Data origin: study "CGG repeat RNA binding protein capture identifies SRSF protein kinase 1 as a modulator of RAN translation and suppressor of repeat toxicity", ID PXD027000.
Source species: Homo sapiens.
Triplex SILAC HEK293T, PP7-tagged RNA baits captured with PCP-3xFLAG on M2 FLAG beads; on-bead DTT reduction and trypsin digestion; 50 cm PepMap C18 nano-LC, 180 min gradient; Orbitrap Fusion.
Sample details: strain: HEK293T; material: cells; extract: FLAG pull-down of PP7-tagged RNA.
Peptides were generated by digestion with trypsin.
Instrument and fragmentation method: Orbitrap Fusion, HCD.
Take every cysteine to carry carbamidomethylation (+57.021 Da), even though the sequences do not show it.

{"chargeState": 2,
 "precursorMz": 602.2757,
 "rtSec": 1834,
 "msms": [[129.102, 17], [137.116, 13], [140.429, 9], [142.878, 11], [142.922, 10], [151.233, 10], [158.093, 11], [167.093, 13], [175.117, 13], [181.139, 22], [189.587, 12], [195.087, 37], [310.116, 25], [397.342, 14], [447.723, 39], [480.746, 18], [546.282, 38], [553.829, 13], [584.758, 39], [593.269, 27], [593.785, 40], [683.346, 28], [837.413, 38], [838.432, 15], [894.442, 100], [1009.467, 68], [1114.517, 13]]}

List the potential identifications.
GHDGPGHGGGGHR[Label:13C(6)]
Estimated probability: 99%

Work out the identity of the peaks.
m/z 181.139: y_1
m/z 546.282: y_6
m/z 683.346: y_7
m/z 837.413: y_9
m/z 894.442: y_10
m/z 447.723: y_10++
m/z 1009.467: y_11
m/z 195.087: b_2
m/z 310.116: b_3
m/z 167.093: a_2
m/z 593.269: parent-H2O++

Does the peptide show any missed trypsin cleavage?
No missed cleavages.

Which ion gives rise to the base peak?
That's y_10 at m/z 894.442, in other words the last 10 residues (GPGHGGGGHR), charge 1+.

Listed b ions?
b2 and b3.